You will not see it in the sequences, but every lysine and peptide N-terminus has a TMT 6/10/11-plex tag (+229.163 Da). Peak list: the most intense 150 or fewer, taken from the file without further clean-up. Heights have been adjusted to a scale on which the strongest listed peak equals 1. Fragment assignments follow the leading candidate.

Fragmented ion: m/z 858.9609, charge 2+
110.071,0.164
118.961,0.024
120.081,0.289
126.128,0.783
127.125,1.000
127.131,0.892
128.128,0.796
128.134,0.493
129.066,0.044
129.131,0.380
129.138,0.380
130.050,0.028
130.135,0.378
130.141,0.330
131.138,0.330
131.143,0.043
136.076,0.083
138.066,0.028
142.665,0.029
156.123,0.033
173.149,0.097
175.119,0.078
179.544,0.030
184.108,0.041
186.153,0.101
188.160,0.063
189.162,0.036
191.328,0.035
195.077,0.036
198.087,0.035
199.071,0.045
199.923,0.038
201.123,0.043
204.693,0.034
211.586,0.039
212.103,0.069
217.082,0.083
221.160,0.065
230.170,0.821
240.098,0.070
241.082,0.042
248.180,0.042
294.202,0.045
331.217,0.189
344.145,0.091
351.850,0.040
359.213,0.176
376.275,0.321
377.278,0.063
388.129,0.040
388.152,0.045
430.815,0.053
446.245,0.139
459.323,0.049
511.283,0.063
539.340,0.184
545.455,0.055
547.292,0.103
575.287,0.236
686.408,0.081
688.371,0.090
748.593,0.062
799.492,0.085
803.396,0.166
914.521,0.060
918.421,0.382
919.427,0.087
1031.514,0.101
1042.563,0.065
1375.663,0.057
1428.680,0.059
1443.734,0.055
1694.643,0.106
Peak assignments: 376.275 = y1, 539.340 = y2, 686.408 = y3, 799.492 = y4, 914.521 = y5, 359.213 = b1, 446.245 = b2, 575.287 = b3, 688.371 = b4, 803.396 = b5, 918.421 = b6, 1031.514 = b7, 331.217 = a1, 547.292 = a3, 199.071 = SE-18 internal, 217.082 = SE internal, 344.145 = IDD internal, 120.081 = imm F, 136.076 = imm Y, 230.170 = intact tag, 126.128 = reporter, 127.125 = reporter, 127.131 = reporter, 128.128 = reporter, 128.134 = reporter, 129.131 = reporter, 129.138 = reporter, 130.135 = reporter, 130.141 = reporter, 131.138 = reporter, 131.143 = reporter, 377.278 = y1 iso1, 919.427 = b6 iso1
Proposed peptides:
1) ESEIDDLFYK [99%]
Modifications: only the fixed ones
Error: +2.8 ppm
Matched intensity: 82%
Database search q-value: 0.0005
Protein match: Serine/arginine-rich splicing factor sr34a (KIW84_052260, A0A9D4WPM1)
Taxon: Pisum sativum
Observed mass: 1715.907 Da

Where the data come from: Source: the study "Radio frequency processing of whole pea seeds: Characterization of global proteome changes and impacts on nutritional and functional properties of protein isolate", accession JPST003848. Source organism: Lathyrus oleraceus subsp. oleraceus. Sample conditions: material: seed protein isolate. Digestion was done with trypsin. Fragment spectra were generated by HCD and measured on Q Exactive.